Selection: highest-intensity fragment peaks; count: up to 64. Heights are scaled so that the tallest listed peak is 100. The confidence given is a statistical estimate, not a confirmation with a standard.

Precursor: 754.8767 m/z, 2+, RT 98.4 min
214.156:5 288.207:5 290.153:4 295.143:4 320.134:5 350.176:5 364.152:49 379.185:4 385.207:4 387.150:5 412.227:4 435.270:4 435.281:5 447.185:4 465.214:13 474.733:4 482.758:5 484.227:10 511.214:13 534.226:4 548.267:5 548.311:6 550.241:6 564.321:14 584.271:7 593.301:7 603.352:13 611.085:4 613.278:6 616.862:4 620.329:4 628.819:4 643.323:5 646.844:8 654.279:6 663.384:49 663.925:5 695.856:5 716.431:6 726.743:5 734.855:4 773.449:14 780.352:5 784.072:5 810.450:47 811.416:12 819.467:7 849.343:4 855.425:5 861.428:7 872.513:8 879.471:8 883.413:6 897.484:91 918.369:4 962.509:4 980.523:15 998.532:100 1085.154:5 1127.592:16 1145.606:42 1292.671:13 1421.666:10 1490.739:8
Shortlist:
1. TDFFTSFVEFLR (0.99)
Calculated mass: 1507.7347 Da
Precursor error: +2.7 ppm
Explained intensity: 63%
Bond coverage: 9 of 11
Residues the ladder does not order: T1-D2, L11-R12
Matched peaks: 288.207 (y2); 435.270 (y3); 564.321 (y4); 663.384 (y5); 810.450 (y6); 897.484 (y7); 998.532 (y8); 1145.606 (y9); 1292.671 (y10); 646.844 (y10++); 364.152 (b3); 511.214 (b4); 879.471 (y7-H2O); 980.523 (y8-H2O); 1127.592 (y9-H2O); 295.143 (int. FF)

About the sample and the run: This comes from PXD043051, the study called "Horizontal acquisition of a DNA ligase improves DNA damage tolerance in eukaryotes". organism=Adineta vaga. Protease: trypsin. The mass spectrometer was timsTOF Pro.